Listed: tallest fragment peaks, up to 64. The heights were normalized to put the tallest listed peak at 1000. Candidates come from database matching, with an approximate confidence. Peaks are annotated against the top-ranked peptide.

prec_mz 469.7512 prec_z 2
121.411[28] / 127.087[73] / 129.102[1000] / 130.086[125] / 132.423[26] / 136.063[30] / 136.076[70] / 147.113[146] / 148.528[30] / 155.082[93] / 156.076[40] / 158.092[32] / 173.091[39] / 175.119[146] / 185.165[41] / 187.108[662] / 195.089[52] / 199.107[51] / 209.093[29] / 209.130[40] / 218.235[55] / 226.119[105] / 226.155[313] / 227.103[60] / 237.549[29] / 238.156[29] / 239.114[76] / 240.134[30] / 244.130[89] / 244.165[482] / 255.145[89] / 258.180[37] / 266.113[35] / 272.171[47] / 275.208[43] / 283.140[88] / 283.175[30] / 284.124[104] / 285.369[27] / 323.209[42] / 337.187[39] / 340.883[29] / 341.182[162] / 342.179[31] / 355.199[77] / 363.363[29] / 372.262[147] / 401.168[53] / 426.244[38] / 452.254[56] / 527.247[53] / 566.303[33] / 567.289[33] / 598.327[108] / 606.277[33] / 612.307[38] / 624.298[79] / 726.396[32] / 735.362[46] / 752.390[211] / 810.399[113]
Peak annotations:
187.11 → y2 +PA
244.13 → y3 +G
341.18 → y4 +P
810.40 → y8
226.16 → b2 +KP
752.39 → b7
226.12 → y3-H2O
209.13 → b2-NH3
735.36 → b7-NH3
337.19 → int PKE-H2O
355.20 → int PKE
624.30 → int PKEDPG
Proposed peptide: KPKEDPGPA
Confidence: 99%
Modifications: none | Error: +1.0 ppm | Share of listed intensity explained: 32% | Precursor neutral mass: 937.488 Da

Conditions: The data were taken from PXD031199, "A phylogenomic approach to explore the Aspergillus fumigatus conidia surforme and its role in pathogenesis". Sample details: material: conidial surface peptides (trypsin shaving); medium: potato dextrose agar. Proteins were subjected to digestion with trypsin. Note that the instrument was Q Exactive HF.